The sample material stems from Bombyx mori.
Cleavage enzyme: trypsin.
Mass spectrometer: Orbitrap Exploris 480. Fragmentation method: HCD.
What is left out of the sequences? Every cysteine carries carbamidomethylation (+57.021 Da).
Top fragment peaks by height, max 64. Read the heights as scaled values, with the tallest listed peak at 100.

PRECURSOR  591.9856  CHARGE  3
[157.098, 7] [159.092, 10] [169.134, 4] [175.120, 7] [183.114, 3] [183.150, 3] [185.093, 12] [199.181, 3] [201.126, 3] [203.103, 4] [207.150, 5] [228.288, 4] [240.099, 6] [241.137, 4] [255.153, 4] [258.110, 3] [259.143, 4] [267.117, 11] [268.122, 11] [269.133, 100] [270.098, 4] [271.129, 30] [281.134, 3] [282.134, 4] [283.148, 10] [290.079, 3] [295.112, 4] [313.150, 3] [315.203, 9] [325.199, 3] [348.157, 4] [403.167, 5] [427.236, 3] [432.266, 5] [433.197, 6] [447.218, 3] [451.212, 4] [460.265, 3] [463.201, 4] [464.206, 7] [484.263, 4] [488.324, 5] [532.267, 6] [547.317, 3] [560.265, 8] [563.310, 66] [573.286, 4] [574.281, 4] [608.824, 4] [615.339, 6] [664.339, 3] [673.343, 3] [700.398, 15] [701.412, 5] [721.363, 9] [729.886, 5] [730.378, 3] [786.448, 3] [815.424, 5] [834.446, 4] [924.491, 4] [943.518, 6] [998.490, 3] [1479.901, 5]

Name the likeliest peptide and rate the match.
* TTILECLKDPDISIR 0.99

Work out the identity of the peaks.
- y1+, 175.120
- b2-H2O+, 185.093
- b2+, 203.103
- y4+, 488.324
- y10++, 608.824
- y11-H2O++, 664.339
- y11++, 673.343
- y6+, 700.398
- y12-NH3++, 721.363
- y12++, 729.886
- y7+, 815.424
- y8+, 943.518

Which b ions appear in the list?
b2.

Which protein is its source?
AP-1 complex subunit gamma (A0A8R2R069), residues 396 to 410 (shared; other genes: 5).